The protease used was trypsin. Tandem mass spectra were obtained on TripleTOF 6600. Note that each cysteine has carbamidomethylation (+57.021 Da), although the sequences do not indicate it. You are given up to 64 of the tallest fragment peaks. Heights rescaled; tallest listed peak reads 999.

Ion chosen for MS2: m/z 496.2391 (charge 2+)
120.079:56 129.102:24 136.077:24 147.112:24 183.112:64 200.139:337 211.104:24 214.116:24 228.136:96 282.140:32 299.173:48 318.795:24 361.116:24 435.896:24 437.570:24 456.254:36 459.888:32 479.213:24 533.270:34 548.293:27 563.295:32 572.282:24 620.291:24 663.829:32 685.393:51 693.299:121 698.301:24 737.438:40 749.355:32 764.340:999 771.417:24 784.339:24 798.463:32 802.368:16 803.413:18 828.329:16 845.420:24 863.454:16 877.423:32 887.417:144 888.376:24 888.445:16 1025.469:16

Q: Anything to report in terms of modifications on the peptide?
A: No reportable modification.

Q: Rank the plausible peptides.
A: NLACEWAK
How sure: secure, 99%

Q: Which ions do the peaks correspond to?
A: y6 at 764.340, a2 at 200.139, y5 at 693.299, b2 at 228.136, b3 at 299.173, y4 at 533.270, b3-NH3 at 282.140, y7 at 877.423, y1-H2O at 129.102, y1 at 147.112, b2-NH3 at 211.104, internal ACE at 361.116, b7-NH3 at 828.329

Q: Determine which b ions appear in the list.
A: b2 and b3.

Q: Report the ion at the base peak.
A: The peak at m/z 764.340 is assigned to y6, which represents the last 6 residues (ACEWAK), charge 1+.